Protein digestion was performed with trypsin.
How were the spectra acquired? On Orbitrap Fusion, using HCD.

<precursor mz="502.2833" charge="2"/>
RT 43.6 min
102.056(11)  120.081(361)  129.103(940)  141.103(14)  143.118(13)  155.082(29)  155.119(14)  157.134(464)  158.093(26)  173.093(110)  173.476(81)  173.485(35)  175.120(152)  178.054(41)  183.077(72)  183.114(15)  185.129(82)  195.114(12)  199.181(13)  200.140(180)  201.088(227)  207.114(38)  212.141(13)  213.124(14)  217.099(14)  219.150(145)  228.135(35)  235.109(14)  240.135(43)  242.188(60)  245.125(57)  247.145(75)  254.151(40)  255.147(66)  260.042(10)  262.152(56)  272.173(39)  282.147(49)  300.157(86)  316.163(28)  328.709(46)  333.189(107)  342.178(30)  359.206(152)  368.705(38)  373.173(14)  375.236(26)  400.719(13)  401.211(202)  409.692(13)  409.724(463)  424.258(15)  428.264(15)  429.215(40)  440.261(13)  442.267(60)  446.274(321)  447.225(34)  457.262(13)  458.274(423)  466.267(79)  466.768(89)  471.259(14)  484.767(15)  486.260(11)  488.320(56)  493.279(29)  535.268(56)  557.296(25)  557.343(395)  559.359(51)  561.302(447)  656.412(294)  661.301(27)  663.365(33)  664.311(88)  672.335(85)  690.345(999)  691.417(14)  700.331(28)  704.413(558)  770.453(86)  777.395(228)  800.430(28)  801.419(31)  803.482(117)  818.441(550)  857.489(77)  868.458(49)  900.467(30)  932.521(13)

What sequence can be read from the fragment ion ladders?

For precursor m/z 502.2833 and charge 2+: neutral mass 1002.552 Da.

y-ion series, C-terminus onward, starting at 19.018 (water plus a proton):
y1 175.120: +156.102 = R
y2 272.173: +97.053 = P
y3 359.206: +87.033 = S
y4 458.274: +99.068 = V
y5 557.343: +99.069 = V
y6 704.413: +147.070 = F
y7 803.482: +99.069 = V
MH+ minus the last y ion: 200.08 = a gap consistent with A + E

b series, read from the N-terminus, starting from a proton (1.007):
b2 201.088: +200.081 = a gap consistent with A + E
b3 300.157: +99.069 = V
b4 447.225: +147.068 = F

So far the sequence reads (200.081 Da)VFVVSPR, with masses in place of the unread parts.

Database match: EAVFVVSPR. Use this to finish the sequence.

200.081 = EA (calculated 200.080)
Peptide mass: 1002.550 Da (calculated).

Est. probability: 0.99
Assignments:
| m/z | ion |
|---|---|
| 175.120 | y1 |
| 272.173 | y2 |
| 359.206 | y3 |
| 458.274 | y4 |
| 557.343 | y5 |
| 704.413 | y6 |
| 803.482 | y7 |
| 201.088 | b2 |
| 300.157 | b3 |
| 447.225 | b4 |
| 158.093 | y1-17 |
| 255.147 | y2-17 |
| 342.178 | y3-17 |
| 440.261 | y4-18 |
| 857.489 | y8-17 |
| 183.077 | b2-18 |
| 282.147 | b3-18 |
| 429.215 | b4-18 |
| 102.056 | a1 |
| 173.093 | a2 |
| 493.279 | parent-18^2 |
| 120.081 | immonium F |
Probable second peptide in the scan: ALKEDLASR (2+, m/z 501.78): b2 185.129, y2 262.152, y3 333.189, b4 442.267, y4 446.274, b5 557.296, y5 561.302, y6 690.345, y7 818.441